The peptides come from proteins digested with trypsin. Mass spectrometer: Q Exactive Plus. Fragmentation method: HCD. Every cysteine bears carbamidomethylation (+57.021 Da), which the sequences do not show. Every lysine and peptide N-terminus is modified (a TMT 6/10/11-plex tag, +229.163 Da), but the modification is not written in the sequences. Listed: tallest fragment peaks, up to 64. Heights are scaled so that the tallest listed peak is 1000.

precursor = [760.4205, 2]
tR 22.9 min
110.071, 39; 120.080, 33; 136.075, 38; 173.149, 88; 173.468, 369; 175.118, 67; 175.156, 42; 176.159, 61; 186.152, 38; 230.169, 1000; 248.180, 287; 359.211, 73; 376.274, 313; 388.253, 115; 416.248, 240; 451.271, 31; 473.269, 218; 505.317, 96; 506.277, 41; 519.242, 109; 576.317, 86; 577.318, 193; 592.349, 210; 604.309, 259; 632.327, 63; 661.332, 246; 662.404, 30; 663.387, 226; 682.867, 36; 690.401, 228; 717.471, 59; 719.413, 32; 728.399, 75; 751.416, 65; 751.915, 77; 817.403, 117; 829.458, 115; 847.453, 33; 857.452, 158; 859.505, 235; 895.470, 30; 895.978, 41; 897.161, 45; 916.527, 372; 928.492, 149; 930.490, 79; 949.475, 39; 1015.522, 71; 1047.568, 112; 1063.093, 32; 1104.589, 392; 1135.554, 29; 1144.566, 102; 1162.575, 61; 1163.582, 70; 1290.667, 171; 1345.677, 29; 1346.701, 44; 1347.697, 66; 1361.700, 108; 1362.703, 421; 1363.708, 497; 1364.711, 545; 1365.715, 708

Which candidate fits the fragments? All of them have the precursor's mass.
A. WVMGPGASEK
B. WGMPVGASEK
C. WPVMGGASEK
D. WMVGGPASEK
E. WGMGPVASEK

Candidate E.

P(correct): 0.99
Peak annotations: {"y_1": 376.27, "y_2": 505.32, "y_3": 592.35, "y_4": 663.39, "y_6": 859.51, "y_7": 916.53, "y_8": 1047.57, "y_9": 1104.59, "b_1": 416.25, "b_2": 473.27, "b_3": 604.31, "b_4": 661.33, "b_6": 857.45, "b_7": 928.49, "b_8": 1015.52, "b_9": 1144.57, "a_1": 388.25, "a_3": 576.32, "a_6": 829.46, "precursor-H2O²⁺": 751.42, "whole tag": 230.17, "precursor-H2O²⁺+i": 751.92}